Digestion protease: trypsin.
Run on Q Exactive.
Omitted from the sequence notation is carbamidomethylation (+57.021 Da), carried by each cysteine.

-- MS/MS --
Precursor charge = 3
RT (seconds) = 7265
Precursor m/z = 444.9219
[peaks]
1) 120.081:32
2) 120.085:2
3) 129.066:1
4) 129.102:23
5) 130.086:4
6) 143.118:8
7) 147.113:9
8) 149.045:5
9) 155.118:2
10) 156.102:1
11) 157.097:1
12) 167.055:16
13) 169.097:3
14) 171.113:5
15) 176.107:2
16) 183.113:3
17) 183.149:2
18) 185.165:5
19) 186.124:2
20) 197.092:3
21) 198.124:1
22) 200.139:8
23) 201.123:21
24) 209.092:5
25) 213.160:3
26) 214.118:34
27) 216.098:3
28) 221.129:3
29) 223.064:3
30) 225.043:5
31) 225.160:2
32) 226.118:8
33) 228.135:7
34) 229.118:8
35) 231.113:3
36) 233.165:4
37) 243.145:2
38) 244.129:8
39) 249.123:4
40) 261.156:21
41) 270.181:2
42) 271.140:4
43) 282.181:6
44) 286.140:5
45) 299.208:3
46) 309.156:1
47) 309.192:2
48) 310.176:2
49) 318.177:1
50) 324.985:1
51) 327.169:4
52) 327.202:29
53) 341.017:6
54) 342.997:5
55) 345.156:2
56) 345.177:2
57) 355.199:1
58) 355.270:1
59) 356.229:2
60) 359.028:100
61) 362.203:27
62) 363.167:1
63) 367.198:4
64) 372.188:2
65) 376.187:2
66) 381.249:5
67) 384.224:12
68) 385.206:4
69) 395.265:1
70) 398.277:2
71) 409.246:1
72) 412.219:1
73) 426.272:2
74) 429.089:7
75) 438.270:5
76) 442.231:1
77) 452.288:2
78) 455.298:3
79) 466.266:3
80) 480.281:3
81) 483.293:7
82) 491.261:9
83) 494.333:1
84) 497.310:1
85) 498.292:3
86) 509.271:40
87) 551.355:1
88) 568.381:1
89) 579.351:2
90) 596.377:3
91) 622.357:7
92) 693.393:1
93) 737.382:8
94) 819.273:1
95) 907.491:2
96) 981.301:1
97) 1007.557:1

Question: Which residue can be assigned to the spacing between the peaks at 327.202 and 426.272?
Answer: The gap amounts to 99.070; the matching residue is valine (V) at residue mass 99.068.

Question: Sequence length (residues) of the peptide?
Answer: 12 residues.

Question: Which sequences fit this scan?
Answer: VNLVGIDIFTNK (almost certain)

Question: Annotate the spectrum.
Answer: 509.271: y4 | 214.118: b2 | 120.081: imm. F | 327.202: b3 | 362.203: y3 | 129.102: y1-H2O | 261.156: y2 | 201.123: ID-CO internal | 384.224: NLVG internal | 147.113: y1 | 491.261: y4-H2O | 244.129: y2-NH3 | 143.118: GI-CO internal | 200.139: NL-CO internal | 737.382: y6 | 229.118: ID internal | 622.357: y5 | 483.293: b5 | 228.135: NL internal | 185.165: LV-CO internal | 171.113: GI internal | 286.140: GID internal | 385.206: VGID internal | 249.123: FT internal | 130.086: y1-NH3 | 231.113: FT-H2O internal | 213.160: LV internal | 466.266: b5-NH3 | 596.377: b6 | 221.129: FT-CO internal | 216.098: TN internal | 197.092: b2-NH3 | 299.208: a3 | 455.298: a5 | 376.187: DIF internal | 345.177: y3-NH3 | 426.272: b4 | 309.192: b3-H2O | 270.181: LVG internal | 907.491: y8 | 310.176: b3-NH3 | 398.277: a4 | 186.124: a2 | 345.156: FTN-H2O internal | 243.145: y2-H2O | 579.351: b6-NH3 | 157.097: VG internal | 568.381: a6 | 693.393: b7-H2O | 363.167: FTN internal | 409.246: b4-NH3

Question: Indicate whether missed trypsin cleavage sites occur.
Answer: Missed sites: 0.

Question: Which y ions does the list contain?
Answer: y1, y2, y3, y4, y5, y6 and y8.